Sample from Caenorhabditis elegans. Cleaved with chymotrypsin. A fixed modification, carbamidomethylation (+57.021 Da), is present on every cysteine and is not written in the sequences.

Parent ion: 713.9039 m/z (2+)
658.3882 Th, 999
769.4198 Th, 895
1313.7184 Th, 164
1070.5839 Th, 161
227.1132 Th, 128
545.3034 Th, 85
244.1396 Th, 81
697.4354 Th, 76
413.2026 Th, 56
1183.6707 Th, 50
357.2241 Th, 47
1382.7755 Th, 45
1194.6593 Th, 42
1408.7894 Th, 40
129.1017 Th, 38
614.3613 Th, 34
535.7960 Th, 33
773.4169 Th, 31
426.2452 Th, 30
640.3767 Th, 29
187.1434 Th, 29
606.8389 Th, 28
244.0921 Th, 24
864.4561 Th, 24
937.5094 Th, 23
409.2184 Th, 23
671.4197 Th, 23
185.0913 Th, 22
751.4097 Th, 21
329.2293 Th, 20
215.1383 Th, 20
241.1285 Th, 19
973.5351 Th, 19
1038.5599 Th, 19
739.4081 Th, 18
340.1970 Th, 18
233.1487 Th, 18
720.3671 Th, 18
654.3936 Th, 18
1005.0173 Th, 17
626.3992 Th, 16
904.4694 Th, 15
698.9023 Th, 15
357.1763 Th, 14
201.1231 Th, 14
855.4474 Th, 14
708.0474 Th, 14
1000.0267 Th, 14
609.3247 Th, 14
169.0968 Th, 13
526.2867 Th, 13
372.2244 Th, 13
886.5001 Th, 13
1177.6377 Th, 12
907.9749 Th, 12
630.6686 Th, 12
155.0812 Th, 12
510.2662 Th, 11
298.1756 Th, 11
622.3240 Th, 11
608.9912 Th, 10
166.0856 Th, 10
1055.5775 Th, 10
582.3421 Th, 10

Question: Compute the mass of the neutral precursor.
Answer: First m/z − 1.00728, then × 2: 1425.793 Da.

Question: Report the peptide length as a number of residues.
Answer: Peptide length = 13 residues.

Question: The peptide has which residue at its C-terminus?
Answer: Leucine or isoleucine [L/I].

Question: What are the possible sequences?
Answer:
* SRLPSIDPATRTL	0.99

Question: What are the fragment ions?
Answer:
658.3882 → y6
769.4198 → b7
1070.5839 → y10
227.1132 → b2-NH3
244.1396 → b2
413.2026 → internal PSID
1183.6707 → y11
357.2241 → b3
1194.6593 → b11
535.7960 → y10^2
773.4169 → y7
426.2452 → internal PATR
640.3767 → y6-H2O
937.5094 → b9
185.0913 → internal PS
751.4097 → b7-H2O
329.2293 → a3
215.1383 → y2-H2O
973.5351 → y9
1038.5599 → b10
340.1970 → b3-NH3
233.1487 → y2
654.3936 → b6
626.3992 → a6
201.1231 → internal SI
169.0968 → internal PA
372.2244 → y3-NH3
886.5001 → y8
1177.6377 → b11-NH3
298.1756 → internal LPS

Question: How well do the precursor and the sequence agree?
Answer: A theoretical m/z of 713.9043 puts the error at -0.5 ppm.

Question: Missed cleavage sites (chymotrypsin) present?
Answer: Zero missed sites.

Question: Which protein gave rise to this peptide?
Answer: Nucleolar GTP-binding protein 1 (nog-1, O44411), residues 160 to 172.